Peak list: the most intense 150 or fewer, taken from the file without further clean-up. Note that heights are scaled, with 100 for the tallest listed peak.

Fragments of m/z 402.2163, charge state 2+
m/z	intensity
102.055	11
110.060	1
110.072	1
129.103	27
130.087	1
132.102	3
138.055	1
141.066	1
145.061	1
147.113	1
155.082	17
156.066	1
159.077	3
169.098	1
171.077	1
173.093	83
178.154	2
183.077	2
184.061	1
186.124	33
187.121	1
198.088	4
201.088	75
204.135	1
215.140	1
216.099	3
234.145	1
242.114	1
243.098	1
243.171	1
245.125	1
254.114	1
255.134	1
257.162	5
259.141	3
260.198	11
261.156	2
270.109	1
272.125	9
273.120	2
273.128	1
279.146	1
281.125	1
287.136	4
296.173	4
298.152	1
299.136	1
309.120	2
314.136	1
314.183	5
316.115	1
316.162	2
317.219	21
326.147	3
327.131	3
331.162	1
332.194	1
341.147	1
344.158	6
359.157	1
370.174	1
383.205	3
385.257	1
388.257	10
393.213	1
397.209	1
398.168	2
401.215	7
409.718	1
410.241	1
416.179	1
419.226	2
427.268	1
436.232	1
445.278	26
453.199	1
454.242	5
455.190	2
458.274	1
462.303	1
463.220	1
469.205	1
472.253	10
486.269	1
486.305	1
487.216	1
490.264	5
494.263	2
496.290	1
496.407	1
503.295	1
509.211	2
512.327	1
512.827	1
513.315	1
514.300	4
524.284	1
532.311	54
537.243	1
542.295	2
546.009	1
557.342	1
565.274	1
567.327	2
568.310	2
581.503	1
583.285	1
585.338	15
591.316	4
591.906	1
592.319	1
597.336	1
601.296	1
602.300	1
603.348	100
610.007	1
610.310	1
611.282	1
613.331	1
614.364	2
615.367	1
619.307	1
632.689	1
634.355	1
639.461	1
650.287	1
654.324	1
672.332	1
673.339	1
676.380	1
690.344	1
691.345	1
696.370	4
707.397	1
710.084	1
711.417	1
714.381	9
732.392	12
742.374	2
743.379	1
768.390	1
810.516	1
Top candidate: EAASQGLK (confidence 75%); or AEASQGLK (confidence 20%)
Two adjacent residues could be the other way round.
Fragment assignments, assuming the first: 102.06 a1, 129.10 y1-H2O, 130.09 y1-NH3, 141.07 AS-H2O internal, 147.11 y1, 159.08 AS internal, 173.09 a2, 183.08 b2-H2O, 198.09 SQ-H2O internal, 201.09 b2, 216.10 SQ internal, 243.17 y2-NH3, 254.11 b3-H2O, 260.20 y2, 272.13 b3, 273.12 SQG internal, 273.13 b3 13C, 287.14 ASQ internal, 317.22 y3, 331.16 a4, 341.15 b4-H2O, 344.16 ASQG internal, 359.16 b4, 393.21 precursor-H2O 2+, 427.27 y4-H2O, 445.28 y4, 469.21 b5-H2O, 487.22 b5, 514.30 y5-H2O, 532.31 y5, 585.34 y6-H2O, 603.35 y6

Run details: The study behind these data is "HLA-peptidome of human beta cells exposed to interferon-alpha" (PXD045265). Sampled organism(s): Homo sapiens. Recorded for this sample: strain: ECN90 beta-cell line; material: pancreatic beta cells; treatment: interferon-alpha; fraction: even HPLC fractions pool. The peptides were measured without protease digestion. Measured on Q Exactive HF.